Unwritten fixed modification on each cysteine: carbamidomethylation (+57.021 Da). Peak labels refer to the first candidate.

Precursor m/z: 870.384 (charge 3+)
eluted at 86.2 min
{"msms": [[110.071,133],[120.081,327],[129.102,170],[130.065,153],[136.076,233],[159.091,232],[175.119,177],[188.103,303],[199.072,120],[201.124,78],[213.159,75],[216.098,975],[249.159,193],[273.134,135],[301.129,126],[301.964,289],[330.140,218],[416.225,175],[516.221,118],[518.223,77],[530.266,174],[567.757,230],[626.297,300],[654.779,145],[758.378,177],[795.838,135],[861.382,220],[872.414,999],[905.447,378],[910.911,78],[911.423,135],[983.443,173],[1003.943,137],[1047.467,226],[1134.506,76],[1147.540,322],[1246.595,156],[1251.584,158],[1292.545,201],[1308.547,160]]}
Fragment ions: 175.12 (y1), 1308.55 (y10), 654.78 (y10++), 861.38 (y13++), 910.91 (y14++), 1003.94 (y16++), 1047.47 (y17++), 216.10 (b2), 330.14 (b3), 516.22 (b4), 795.84 (y12-H2O++), 199.07 (b2-NH3), 983.44 (b9-H2O), 188.10 (a2), 213.16 (int VL), 273.13 (int NW-CO), 301.13 (int NW), 110.07 (H immonium), 136.08 (Y immonium), 159.09 (W immonium)
Shortlist: {"NTNWSDAVLWNPHTQM[+15.9949]EACYR": "highly likely, 90%"}
Mods: oxidation on M16 | Formula: C112H161N33O36S2 | Theoretical neutral mass: 2608.1223 Da | Matched intensity: 46% | Bond coverage: 8 of 20 | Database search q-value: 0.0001

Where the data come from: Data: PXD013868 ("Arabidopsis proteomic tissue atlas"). Origin (species): Arabidopsis thaliana. Sample conditions: strain: Columbia-0; genotype: wild type. Proteins were subjected to digestion with trypsin. The instrument was Q Exactive HF, and the fragmentation method was HCD.